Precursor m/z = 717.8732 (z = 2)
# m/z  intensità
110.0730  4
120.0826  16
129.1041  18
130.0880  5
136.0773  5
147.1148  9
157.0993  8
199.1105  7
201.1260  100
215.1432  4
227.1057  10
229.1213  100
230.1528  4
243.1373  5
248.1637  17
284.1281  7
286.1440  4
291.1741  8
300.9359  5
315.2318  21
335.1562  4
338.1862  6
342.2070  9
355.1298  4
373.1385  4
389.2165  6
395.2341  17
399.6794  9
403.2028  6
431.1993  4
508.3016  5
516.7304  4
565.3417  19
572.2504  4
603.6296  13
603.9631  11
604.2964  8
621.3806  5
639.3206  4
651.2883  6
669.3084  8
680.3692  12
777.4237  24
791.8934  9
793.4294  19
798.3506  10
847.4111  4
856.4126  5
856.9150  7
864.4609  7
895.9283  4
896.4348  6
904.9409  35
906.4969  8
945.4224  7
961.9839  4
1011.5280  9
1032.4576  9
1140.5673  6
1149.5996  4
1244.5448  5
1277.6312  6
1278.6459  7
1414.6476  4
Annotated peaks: 338.19: y2+ +YR; 508.30: y4+ +AV; 621.38: y5+ +L; 793.43: y7+ +GD; 1149.60: y10+ +DQL; 1278.65: y11+ +E; 157.10: b1+ +[Carbamyl]-I; 286.14: b2+ +E; 129.10: a1+; 136.08: immonium Y
Peptide matches: {"[Carbamyl]-IEDQLGDLAVYR": 0.40, "another sequence or form": 0.60}
Observed mass: 1433.732 Da

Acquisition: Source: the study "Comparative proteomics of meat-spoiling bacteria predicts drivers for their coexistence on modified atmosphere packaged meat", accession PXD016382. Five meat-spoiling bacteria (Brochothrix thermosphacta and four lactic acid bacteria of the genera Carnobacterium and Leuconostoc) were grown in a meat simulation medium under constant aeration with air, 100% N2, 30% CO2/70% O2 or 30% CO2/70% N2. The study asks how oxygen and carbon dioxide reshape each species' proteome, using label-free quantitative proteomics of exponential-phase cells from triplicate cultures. Sample conditions: material: bacterial cells; medium: meat simulation medium; time: exponential growth phase. Protein digestion was performed with trypsin. Acquisition details: instrument Q Exactive HF-X, fragmentation HCD.